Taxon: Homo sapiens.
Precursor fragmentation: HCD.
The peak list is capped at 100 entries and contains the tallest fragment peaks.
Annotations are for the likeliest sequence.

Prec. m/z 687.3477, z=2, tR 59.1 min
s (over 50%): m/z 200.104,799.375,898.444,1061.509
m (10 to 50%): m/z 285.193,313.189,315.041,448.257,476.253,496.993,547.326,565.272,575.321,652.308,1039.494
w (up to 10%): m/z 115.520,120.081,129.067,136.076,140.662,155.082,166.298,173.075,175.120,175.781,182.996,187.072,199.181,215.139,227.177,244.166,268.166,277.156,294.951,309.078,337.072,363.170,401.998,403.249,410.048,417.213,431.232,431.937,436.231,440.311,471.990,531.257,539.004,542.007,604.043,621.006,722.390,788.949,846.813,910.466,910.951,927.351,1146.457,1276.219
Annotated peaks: 175.120 y1 | 436.231 y3 | 565.272 y4 | 652.308 y5 | 799.375 y6 | 898.444 y7 | 1061.509 y8 | 531.257 y8 2+ | 129.067 b2 | 200.104 b3 | 313.189 b4 | 476.253 b5 | 575.321 b6 | 722.390 b7 | 285.193 a4 | 448.257 a5 | 547.326 a6 | 277.156 int(LY) | 120.081 imm F | 136.076 imm Y
Possible peptides:
- GAALYVFSEFNR [99%]
Theoretical neutral mass: 1372.6776 Da; Error: +2.4 ppm; Neutral mass: 1372.681 Da; Residues the ladder does not order: G1-A2, F10-N11